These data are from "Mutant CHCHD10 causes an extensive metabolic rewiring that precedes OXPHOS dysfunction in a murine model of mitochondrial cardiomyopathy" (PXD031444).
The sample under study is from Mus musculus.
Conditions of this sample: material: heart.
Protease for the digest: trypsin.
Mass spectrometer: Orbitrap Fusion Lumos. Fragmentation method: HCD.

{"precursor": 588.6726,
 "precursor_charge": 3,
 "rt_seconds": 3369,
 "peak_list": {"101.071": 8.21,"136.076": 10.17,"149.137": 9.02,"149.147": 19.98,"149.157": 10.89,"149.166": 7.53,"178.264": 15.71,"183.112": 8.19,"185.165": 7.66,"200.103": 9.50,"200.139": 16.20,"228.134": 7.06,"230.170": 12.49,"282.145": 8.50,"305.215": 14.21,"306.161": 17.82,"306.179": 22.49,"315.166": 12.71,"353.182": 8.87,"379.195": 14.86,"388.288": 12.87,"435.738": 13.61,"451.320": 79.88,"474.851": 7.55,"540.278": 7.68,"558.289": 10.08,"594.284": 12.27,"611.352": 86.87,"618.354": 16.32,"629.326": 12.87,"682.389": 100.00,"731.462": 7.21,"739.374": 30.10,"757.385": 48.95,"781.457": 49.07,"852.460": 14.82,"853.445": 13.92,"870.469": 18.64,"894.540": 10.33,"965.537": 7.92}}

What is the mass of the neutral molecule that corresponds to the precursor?
1762.996 Da. Working: subtract the proton mass 1.00728 from the m/z, then multiply by 3.

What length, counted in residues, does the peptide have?
The peptide is 14 residues long.

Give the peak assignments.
[(451.32, "y1+"), (611.35, "y2+"), (306.18, "y2++"), (682.39, "y3+"), (781.46, "y4+"), (894.54, "y5+"), (228.13, "b2+"), (558.29, "b6+"), (629.33, "b7+"), (757.39, "b8+"), (870.47, "b9+"), (282.15, "b3-NH3+"), (353.18, "b4-NH3+"), (540.28, "b6-H2O+"), (739.37, "b8-H2O+"), (852.46, "b9-H2O+"), (853.45, "b9-NH3+"), (965.54, "b10-H2O+"), (101.07, "a1+"), (200.14, "a2+"), (200.10, "internal-AQ"), (305.22, "intact tag")]

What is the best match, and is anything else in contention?
QVAASTAQLLVAC(cam)K(tmtpro) (secure)